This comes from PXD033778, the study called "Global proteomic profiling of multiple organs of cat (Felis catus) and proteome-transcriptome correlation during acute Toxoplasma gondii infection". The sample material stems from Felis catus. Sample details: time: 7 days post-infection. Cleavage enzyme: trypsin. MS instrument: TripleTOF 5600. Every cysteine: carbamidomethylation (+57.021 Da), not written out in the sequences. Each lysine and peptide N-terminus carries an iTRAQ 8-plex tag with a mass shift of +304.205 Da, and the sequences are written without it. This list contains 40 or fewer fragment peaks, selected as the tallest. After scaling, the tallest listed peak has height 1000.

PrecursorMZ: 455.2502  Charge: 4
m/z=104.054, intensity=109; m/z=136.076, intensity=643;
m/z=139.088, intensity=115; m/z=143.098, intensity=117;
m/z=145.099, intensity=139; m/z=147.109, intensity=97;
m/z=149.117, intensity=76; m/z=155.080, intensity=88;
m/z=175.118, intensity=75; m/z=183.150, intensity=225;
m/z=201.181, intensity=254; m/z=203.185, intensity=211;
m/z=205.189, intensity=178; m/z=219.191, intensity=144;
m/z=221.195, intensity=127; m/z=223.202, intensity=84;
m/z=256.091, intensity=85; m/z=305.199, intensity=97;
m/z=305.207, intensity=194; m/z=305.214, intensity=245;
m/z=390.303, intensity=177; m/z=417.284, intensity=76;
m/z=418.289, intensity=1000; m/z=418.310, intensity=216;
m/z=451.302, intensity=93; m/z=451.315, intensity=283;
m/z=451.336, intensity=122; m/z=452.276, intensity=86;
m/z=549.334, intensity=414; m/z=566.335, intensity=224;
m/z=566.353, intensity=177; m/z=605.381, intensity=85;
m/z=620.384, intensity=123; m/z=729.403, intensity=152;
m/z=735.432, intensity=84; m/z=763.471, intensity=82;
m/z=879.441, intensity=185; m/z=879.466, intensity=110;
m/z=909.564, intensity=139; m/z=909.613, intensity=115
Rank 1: IMADSGPIYDK (confidence 0.99)
Elemental formula: C67[13C]14H132N18[15N]2O24S
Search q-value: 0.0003
Protein match: Thrombospondin 1 (THBS1, A0ABI7YQD1)
Protein positions: 1131-1141
Measured neutral mass: 1816.972 Da
Residues the ladder does not order: D4-G6, P7-I8
Peak assignments: 104.054 imm(M); 136.076 imm(Y); 155.080 int GP; 305.214 whole tag; 390.303 a1+; 418.289 b1+; 451.315 y1+; 549.334 b2+; 566.353 y2+; 620.384 b3+; 729.403 y3+; 879.466 b6+